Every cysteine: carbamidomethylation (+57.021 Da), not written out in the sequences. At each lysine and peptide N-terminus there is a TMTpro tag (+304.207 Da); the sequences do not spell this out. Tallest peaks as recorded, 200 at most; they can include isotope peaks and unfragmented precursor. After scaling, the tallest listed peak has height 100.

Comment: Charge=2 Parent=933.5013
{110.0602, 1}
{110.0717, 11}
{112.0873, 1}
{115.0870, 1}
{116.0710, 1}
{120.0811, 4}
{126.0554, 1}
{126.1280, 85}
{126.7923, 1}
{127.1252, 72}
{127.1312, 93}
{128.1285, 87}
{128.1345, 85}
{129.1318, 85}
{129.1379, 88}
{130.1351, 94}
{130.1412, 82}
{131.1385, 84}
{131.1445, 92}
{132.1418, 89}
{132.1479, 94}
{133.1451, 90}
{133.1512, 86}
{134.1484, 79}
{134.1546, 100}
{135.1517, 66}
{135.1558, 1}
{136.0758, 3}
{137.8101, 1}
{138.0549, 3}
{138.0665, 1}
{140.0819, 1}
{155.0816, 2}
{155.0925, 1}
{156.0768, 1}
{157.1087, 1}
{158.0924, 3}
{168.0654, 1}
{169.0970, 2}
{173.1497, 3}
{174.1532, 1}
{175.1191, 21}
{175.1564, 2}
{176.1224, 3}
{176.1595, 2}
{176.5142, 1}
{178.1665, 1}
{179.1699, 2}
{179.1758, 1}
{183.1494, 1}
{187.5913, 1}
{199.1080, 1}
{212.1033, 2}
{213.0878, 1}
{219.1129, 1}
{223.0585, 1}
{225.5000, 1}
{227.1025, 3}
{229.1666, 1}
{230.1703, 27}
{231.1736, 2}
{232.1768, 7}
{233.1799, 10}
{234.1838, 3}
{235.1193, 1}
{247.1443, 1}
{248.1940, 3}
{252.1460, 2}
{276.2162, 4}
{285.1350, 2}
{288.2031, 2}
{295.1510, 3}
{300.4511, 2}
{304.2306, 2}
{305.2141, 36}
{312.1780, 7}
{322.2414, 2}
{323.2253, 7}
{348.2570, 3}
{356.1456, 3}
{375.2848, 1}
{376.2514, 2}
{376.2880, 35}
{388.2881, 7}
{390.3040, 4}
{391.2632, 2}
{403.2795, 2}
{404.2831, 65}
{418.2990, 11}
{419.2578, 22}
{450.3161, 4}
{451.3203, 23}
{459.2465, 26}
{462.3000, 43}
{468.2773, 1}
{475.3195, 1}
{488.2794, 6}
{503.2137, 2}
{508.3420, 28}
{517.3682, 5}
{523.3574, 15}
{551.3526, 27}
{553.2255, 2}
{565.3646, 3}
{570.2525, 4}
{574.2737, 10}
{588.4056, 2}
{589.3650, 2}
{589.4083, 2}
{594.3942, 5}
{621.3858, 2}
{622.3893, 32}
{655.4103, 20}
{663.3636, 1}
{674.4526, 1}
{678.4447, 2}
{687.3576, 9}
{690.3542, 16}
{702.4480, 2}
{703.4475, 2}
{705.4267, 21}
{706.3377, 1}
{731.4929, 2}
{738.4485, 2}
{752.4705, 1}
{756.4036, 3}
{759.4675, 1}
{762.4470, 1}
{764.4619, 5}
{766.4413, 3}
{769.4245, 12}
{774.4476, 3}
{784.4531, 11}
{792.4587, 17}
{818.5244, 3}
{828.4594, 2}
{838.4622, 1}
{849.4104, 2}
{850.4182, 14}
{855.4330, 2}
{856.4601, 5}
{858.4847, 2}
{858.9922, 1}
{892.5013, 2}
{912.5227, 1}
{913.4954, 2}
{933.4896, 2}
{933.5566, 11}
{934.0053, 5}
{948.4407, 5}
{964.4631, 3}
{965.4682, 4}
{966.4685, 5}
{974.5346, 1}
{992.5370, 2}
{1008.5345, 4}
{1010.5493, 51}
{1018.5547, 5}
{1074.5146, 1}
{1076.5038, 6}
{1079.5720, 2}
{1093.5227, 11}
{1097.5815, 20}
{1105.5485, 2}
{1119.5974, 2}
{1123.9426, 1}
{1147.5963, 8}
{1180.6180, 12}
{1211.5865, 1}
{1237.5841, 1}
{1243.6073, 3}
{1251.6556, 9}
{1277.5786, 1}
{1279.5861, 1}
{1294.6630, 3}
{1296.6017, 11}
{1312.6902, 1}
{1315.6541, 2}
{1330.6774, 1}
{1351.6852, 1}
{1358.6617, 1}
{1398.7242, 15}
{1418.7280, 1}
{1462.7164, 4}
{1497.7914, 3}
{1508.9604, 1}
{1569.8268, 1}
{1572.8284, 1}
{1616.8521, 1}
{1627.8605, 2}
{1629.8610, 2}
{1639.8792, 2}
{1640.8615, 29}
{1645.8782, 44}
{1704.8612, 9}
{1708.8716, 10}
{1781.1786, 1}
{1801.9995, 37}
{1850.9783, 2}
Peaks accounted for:
| m/z | ion |
|---|---|
| 451.3203 | y1 |
| 508.3420 | y2 |
| 655.4103 | y3 |
| 784.4531 | y4 |
| 913.4954 | y5 |
| 1010.5493 | y6 |
| 1097.5815 | y7 |
| 1315.6541 | y9 |
| 1462.7164 | y10 |
| 404.2831 | b1 |
| 551.3526 | b2 |
| 622.3893 | b3 |
| 769.4245 | b4 |
| 856.4601 | b5 |
| 1211.5865 | b8 |
| 1358.6617 | b9 |
| 766.4413 | y4-H2O |
| 992.5370 | y6-H2O |
| 1079.5720 | y7-H2O |
| 1180.6180 | y8-CH4SO |
| 1251.6556 | y9-CH4SO |
| 1398.7242 | y10-CH4SO |
| 705.4267 | b4-CH4SO |
| 792.4587 | b5-CH4SO |
| 1018.5547 | b7-CH4SO |
| 1147.5963 | b8-CH4SO |
| 1294.6630 | b9-CH4SO |
| 1351.6852 | b10-CH4SO |
| 376.2880 | a1 |
| 523.3574 | a2 |
| 594.3942 | a3 |
| 828.4594 | a5 |
| 1330.6774 | a9 |
| 356.1456 | int PEE |
| 503.2137 | int PEEF |
| 120.0811 | imm. F |
| 305.2141 | intact tag |
| 126.1280 | reporter |
| 127.1252 | reporter |
| 127.1312 | reporter |
| 128.1285 | reporter |
| 128.1345 | reporter |
| 129.1318 | reporter |
| 129.1379 | reporter |
| 130.1351 | reporter |
| 130.1412 | reporter |
| 131.1385 | reporter |
| 131.1445 | reporter |
| 132.1418 | reporter |
| 132.1479 | reporter |
| 133.1451 | reporter |
| 133.1512 | reporter |
| 134.1484 | reporter |
| 134.1546 | reporter |
| 135.1517 | reporter |
| 135.1558 | reporter |
Top candidate: VFAM(ox)SPEEFGK
Est. probability: 0.99
Modifications: oxidation on M4; Molecular formula: C73[13C]14H134N14[15N]4O24S; Monoisotopic mass: 1864.9890 Da; Error: -0.5 ppm; Explained intensity: 76%; Bond coverage: 10 of 10; Observed mass: 1864.988 Da

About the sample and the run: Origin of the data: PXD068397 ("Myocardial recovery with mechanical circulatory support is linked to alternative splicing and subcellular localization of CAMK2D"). Sample species: Homo sapiens. Digestion was done with trypsin. Spectra were acquired on Q Exactive HF-X. Fragments with a clear isotope pattern were recalculated as singly charged ions.